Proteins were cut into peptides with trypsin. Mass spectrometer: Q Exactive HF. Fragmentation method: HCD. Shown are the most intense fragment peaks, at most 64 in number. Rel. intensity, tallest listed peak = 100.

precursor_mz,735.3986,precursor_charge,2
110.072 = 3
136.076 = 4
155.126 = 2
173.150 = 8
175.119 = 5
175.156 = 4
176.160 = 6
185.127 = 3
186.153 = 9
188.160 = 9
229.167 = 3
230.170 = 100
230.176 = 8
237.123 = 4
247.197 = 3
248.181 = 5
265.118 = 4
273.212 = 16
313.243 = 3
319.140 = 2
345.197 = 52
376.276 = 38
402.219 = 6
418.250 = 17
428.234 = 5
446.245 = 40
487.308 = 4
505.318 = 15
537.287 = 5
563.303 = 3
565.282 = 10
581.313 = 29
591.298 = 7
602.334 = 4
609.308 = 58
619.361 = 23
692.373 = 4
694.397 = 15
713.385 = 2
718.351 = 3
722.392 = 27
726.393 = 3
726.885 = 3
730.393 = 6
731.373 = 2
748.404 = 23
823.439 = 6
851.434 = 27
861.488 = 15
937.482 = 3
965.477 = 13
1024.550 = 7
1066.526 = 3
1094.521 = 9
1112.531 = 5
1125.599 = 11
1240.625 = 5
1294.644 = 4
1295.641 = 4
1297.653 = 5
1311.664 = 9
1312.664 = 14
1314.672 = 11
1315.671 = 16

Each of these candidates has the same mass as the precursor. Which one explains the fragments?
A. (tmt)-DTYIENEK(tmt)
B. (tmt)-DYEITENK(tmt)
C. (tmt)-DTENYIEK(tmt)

(tmt)-DTYIENEK(tmt), labeled A.

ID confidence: 0.99
Fragment assignments: 136.08: Imm-Y, 230.17: cleaved tag, 237.12: int. TY-CO, 265.12: int. TY, 345.20: b1, 376.28: y1, 418.25: a2, 428.23: b2-H2O, 446.25: b2, 487.31: y2-H2O, 505.32: y2, 563.30: y7++, 581.31: a3, 591.30: b3-H2O, 602.33: y3-NH3, 609.31: b3, 619.36: y3, 694.40: a4, 722.39: b4, 726.39: prec-H2O++, 726.89: prec-NH3++, 730.39: y4-H2O, 731.37: y4-NH3, 748.40: y4, 823.44: a5, 851.43: b5, 861.49: y5, 937.48: a6, 965.48: b6, 1024.55: y6, 1066.53: a7, 1094.52: b7, 1125.60: y7